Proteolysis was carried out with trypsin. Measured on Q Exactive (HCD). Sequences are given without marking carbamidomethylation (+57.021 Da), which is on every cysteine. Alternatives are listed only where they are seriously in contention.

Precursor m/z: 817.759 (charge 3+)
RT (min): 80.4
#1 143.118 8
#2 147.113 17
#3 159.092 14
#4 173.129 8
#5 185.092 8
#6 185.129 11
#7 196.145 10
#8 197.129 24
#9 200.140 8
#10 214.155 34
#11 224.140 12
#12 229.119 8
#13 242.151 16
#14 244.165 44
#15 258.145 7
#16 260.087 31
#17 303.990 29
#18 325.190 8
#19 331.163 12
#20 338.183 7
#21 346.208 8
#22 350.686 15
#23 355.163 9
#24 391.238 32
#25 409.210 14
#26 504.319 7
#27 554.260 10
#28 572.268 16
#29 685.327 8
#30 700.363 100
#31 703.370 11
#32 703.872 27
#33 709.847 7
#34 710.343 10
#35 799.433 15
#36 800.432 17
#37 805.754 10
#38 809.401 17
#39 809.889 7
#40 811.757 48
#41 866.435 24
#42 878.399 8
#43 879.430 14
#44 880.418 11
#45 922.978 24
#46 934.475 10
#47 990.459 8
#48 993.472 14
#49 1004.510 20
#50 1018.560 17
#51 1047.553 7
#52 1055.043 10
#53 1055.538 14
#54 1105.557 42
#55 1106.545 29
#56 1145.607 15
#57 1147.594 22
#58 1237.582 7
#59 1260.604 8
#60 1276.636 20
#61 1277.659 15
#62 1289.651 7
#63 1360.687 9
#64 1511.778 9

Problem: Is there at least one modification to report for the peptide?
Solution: No reportable modification.

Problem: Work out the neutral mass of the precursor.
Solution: Mass (neutral) 2450.255 Da, computed as (m/z − 1.00728) × 3.

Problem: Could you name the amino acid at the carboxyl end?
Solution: Lysine, i.e. K.

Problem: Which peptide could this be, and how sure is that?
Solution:
* QLTTYLTDRVDAFQVPQEAQK [99%]

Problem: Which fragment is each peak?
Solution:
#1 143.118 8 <?>
#2 147.113 17 <y1>
#3 159.092 14 <?>
#4 173.129 8 <?>
#5 185.092 8 <?>
#6 185.129 11 <?>
#7 196.145 10 <?>
#8 197.129 24 <int(VP)>
#9 200.140 8 <?>
#10 214.155 34 <a2>
#11 224.140 12 <b2-H2O>
#12 229.119 8 <?>
#13 242.151 16 <b2>
#14 244.165 44 <?>
#15 258.145 7 <y2-NH3>
#16 260.087 31 <?>
#17 303.990 29 <?>
#18 325.190 8 <b3-H2O>
#19 331.163 12 <?>
#20 338.183 7 <?>
#21 346.208 8 <y3>
#22 350.686 15 <y6^2>
#23 355.163 9 <int(PQE)>
#24 391.238 32 <?>
#25 409.210 14 <?>
#26 504.319 7 <?>
#27 554.260 10 <int(PQEAQ)>
#28 572.268 16 <?>
#29 685.327 8 <?>
#30 700.363 100 <y6>
#31 703.370 11 <b6-NH3>
#32 703.872 27 <?>
#33 709.847 7 <?>
#34 710.343 10 <?>
#35 799.433 15 <y7>
#36 800.432 17 <?>
#37 805.754 10 <?>
#38 809.401 17 <?>
#39 809.889 7 <?>
#40 811.757 48 <parent-H2O^3>
#41 866.435 24 <y15^2>
#42 878.399 8 <?>
#43 879.430 14 <?>
#44 880.418 11 <?>
#45 922.978 24 <y16^2>
#46 934.475 10 <?>
#47 990.459 8 <?>
#48 993.472 14 <?>
#49 1004.510 20 <y17^2>
#50 1018.560 17 <?>
#51 1047.553 7 <?>
#52 1055.043 10 <y18^2>
#53 1055.538 14 <y18^2 iso1>
#54 1105.557 42 <y19^2>
#55 1106.545 29 <?>
#56 1145.607 15 <y10>
#57 1147.594 22 <?>
#58 1237.582 7 <?>
#59 1260.604 8 <?>
#60 1276.636 20 <?>
#61 1277.659 15 <?>
#62 1289.651 7 <b11-NH3>
#63 1360.687 9 <b12-NH3>
#64 1511.778 9 <?>
Likely also present: SGDVEEDASQLIFPK (2+), giving y2 244.165, b3 260.087, y4 504.319, y9 1018.560, y10 1147.594, y11 1276.636